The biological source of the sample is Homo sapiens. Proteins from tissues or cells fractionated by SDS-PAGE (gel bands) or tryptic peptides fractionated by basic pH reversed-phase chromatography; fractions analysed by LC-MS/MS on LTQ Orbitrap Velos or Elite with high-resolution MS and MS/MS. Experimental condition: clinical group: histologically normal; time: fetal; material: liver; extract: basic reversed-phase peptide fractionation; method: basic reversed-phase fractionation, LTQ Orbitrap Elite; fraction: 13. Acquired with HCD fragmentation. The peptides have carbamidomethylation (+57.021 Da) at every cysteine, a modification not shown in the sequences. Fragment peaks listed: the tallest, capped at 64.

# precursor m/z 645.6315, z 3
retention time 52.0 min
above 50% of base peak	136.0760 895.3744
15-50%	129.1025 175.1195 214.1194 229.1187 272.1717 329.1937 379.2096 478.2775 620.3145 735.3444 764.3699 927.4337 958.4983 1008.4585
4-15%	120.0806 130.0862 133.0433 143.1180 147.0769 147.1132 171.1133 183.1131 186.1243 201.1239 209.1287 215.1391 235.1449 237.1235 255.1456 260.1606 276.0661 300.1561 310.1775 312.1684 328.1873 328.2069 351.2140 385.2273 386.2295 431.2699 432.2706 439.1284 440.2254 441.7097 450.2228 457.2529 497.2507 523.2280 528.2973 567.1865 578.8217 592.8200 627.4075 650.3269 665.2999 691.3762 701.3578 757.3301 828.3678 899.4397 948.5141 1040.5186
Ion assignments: imm(C(cam)) (133.0433), imm(Y) (136.0760), a2 (143.1180), b2 (171.1133), y1 (175.1195), y2-NH3 (255.1456), y2 (272.1717), internal-CD (276.0661), y3-NH3 (312.1684), y3 (329.1937), a4 (351.2140), b4 (379.2096), internal-CDY (439.1284), y4-NH3 (440.2254), y4 (457.2529), b5 (478.2775), internal-CDYQ (567.1865), y5 (620.3145), b7 (650.3269), y6 (735.3444), b8 (764.3699), y7 (895.3744), a9 (899.4397), b9 (927.4337), y8 (1008.4585), b10 (1040.5186)
First choice: VAAHVGDNYLCDYQGPR, confident
Modified residues: only the fixed ones | Monoisotopic mass: 1933.8741 Da | Mass error: -0.7 ppm | Share of listed intensity explained: 63% | Protein: Haloacid dehalogenase-like hydrolase domain-containing protein 3 (HDHD3, Q9BSH5) | Species: Homo sapiens | Neutral mass: 1933.873 Da